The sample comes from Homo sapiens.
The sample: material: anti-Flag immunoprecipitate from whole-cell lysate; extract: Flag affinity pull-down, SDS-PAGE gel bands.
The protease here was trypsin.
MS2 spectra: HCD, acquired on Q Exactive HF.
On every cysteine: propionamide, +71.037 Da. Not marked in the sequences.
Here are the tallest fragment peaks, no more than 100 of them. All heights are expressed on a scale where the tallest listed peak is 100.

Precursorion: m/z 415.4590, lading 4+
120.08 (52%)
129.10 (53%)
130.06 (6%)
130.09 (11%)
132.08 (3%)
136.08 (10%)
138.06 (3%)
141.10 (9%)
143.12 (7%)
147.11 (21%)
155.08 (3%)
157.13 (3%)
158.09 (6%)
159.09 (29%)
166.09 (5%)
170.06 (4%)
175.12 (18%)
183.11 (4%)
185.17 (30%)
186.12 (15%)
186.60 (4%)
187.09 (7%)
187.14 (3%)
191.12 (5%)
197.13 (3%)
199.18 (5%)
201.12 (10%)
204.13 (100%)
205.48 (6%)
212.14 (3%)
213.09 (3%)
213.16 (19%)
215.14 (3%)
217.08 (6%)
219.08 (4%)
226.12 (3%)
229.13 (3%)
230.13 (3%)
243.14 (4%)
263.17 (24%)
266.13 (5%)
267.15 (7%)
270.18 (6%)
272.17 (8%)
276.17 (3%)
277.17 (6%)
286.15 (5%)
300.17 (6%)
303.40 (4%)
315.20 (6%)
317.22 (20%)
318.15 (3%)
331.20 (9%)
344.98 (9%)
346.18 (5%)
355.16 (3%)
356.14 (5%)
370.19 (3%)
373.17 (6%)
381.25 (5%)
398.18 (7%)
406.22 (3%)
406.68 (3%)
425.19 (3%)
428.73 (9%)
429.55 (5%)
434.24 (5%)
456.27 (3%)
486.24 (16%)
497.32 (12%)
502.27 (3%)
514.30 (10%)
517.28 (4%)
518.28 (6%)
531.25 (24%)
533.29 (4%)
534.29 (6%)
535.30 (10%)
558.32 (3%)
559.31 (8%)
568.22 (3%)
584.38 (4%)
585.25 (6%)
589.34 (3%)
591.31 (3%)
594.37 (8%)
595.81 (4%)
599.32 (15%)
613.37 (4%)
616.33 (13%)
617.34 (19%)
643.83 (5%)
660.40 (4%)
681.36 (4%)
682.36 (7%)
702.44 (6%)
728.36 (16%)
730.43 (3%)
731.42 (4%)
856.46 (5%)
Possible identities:
- KDEPDAFKELGT(-18.01)GNR (prob. 0.85)
Calculated monoisotopic mass: 1657.8060 Da | Share of listed intensity explained: 21% | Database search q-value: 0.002 | Observed mass: 1657.807 Da
Ions assigned: 120.08 [imm(F)], 158.09 [y1-17], 175.12 [y1], 187.09 [b3^2], 226.12 [b2-18], 300.17 [y6^2], 346.18 [y3], 355.16 [b3-18], 356.14 [b3-17], 373.17 [b3], 428.73 [y8^2], 429.55 [y12^3], 486.24 [y5], 502.27 [y9^2], 568.22 [b5-17], 585.25 [b5], 599.32 [y6], 643.83 [y12^2], 728.36 [y7], 856.46 [y8]